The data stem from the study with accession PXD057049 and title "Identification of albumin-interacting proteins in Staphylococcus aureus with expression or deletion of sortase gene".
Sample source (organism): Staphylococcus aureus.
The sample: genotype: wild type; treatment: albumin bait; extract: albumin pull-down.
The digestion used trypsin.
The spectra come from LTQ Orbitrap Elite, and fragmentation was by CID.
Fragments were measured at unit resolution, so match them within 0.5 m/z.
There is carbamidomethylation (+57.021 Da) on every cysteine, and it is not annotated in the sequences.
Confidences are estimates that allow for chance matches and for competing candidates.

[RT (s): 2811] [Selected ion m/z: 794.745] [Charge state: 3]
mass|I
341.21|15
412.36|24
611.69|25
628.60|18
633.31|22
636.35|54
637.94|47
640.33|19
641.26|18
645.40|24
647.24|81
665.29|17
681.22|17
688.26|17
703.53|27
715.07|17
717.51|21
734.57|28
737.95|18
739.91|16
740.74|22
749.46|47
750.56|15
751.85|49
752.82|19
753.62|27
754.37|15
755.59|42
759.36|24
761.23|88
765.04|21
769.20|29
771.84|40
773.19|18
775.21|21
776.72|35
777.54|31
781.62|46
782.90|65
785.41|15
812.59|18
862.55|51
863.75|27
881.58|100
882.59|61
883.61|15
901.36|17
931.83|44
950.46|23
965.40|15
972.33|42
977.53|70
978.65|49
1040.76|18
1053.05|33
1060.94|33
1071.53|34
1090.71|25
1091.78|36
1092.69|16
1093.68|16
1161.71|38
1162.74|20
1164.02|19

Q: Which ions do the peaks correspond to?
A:
mz,ion
611.69,b_10++
636.35,y_6
645.40,y_12++
647.24,b_11++
749.46,y_7
750.56,y_7 13C
761.23,b_13++
862.55,y_8
863.75,y_8 13C
881.58,b_7 or y_16++
931.83,b_16++
977.53,y_9
1060.94,y_19++
1090.71,y_10
1161.71,y_11
1162.74,y_11 13C

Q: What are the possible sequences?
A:
  YVSDRFLPDKAIDLIDEASSK - 99%